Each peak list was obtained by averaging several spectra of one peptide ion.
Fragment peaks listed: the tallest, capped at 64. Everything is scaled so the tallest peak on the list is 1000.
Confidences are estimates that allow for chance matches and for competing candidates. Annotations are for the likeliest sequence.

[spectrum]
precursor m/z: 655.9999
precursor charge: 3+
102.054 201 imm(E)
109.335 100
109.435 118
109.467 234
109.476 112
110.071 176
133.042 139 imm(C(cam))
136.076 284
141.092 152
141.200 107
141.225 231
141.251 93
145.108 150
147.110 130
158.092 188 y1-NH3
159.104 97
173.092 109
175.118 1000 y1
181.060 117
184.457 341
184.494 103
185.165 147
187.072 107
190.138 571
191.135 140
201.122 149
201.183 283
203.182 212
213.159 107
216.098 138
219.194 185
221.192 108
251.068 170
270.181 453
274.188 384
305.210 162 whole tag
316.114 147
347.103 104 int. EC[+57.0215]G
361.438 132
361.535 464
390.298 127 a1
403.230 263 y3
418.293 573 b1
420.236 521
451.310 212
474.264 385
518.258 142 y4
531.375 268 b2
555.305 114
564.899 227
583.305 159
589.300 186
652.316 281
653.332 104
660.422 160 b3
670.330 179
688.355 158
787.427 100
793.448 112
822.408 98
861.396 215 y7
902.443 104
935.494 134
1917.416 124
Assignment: [+304.2054]-LLEC[+57.0215]GEVSQQDIDR
Assignment confidence: 99%
Chemical formula: C74[13C]7H136N23[15N]O30S
Calculated mass: 1964.9780 Da
Intensity explained: 27%
Cleavages seen: 7 of 13
Residues the ladder does not order: C4-V7, S8-Q10, I12-D13

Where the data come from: Sample species: Arabidopsis thaliana. Dissociation method: HCD.